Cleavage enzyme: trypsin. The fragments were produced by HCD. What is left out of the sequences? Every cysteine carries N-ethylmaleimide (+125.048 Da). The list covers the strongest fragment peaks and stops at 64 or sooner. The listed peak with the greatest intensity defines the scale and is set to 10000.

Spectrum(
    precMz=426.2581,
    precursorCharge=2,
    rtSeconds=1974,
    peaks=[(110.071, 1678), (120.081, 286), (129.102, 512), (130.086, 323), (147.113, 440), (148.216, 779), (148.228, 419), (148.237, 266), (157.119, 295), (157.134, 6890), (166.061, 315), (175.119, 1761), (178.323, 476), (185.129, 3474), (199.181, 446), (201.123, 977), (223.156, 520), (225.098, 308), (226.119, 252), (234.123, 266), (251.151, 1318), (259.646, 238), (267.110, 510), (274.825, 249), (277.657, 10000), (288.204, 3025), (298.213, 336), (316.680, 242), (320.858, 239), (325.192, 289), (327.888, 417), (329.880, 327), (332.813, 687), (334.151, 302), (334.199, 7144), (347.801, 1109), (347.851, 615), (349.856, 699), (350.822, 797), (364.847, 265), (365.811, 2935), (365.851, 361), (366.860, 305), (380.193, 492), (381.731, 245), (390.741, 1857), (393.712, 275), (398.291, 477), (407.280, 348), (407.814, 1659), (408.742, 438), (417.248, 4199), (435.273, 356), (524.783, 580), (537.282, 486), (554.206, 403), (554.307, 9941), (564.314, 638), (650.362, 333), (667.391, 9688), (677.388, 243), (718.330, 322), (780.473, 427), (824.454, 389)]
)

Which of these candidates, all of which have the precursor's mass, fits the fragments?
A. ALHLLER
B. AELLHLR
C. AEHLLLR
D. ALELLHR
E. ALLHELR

Answer: E
Match counts for b and y ions: 9 for A, 6 for B, 7 for C, 7 for D and 13 for E.

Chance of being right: 95%
Not ruled out: AILHELR 5%
What each peak is, assuming the first: 110.071 (imm. H), 157.134 (a2), 175.119 (y1), 185.129 (b2), 223.156 (internal LH-CO), 251.151 (internal LH), 267.110 (internal HE), 277.657 (y4++), 288.204 (y2), 298.213 (b3), 325.192 (y5-H2O++), 334.199 (y5++), 380.193 (internal LHE), 381.731 (y6-H2O++), 390.741 (y6++), 407.280 (a4), 417.248 (y3), 435.273 (b4), 537.282 (y4-NH3), 554.307 (y4), 564.314 (b5), 650.362 (y5-NH3), 667.391 (y5), 780.473 (y6)